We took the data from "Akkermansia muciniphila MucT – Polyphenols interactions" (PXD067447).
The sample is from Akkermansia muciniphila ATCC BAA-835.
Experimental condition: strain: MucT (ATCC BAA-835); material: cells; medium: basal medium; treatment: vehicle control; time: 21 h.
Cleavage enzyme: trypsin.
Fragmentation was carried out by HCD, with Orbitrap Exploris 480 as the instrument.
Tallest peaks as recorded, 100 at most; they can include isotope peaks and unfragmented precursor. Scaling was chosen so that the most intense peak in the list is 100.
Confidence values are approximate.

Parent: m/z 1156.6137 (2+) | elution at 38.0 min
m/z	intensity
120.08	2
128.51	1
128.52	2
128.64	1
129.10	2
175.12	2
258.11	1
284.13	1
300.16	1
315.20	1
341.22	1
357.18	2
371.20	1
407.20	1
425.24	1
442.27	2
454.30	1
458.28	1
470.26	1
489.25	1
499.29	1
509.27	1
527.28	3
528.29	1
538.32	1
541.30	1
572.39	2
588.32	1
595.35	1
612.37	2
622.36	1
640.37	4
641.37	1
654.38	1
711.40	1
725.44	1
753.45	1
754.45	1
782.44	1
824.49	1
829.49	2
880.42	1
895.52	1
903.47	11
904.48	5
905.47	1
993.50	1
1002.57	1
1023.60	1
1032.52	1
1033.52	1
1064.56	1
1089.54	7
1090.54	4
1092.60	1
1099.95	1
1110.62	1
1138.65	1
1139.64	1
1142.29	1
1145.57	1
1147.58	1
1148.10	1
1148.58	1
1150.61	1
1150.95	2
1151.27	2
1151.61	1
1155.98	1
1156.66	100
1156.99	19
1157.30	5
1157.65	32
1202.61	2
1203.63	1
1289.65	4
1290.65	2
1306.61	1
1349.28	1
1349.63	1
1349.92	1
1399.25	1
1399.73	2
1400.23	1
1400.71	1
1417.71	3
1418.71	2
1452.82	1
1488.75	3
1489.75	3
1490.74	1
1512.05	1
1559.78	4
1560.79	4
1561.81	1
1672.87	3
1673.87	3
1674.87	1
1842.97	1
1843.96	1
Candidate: IGEAVGIIAAQSIGEPGTQLTMR [99%]
PTMs: none | Chemical formula: C99H170N28O33S | Calculated monoisotopic mass: 2311.2206 Da | Precursor error: -3.3 ppm | Matched intensity: 32% | Source protein: DNA-directed RNA polymerase subunit beta' (rpoC, B2UQY1) | Location: 913-935 | Protein's organism: Akkermansia muciniphila | Order not fixed by the main ion series: I1-E3, P16-L20, T21-M22
Fragment annotation:
y1 +R 175.12
y3 +TM 407.20
y8 903.47
y9 +E 1032.52
y10 +G 1089.54
y11 +I 1202.61
y12 +S 1289.65
y13 +Q 1417.71
y14 +A 1488.75
y15 +A 1559.78
y16 +I 1672.87
y18 +GI 1842.97
b3 +IGE 300.16
b4 +A 371.20
b5 +V 470.26
b6 +G 527.28
b7 +I 640.37
b8 +I 753.45
b9 +A 824.49
b10 +A 895.52
b12 +QS 1110.62
b6-H2O 509.27
b7-H2O 622.36
b12-H2O 1092.60
a5 442.27
a6 499.29
a7 612.37
precursor-NH3^2 1148.10
internal-GEA 258.11
internal-GEP 284.13
internal-AVGI 341.22
internal-GEAV 357.18
b6 M+1 528.29
b7 M+1 641.37
y8 M+1 904.48
y9 M+1 1033.52
y10 M+1 1090.54
y11 M+1 1203.63
y12 M+1 1290.65
y13 M+1 1418.71
y14 M+1 1489.75
y15 M+1 1560.79
y16 M+1 1673.87
y16 M+2 1674.87
y18 M+1 1843.96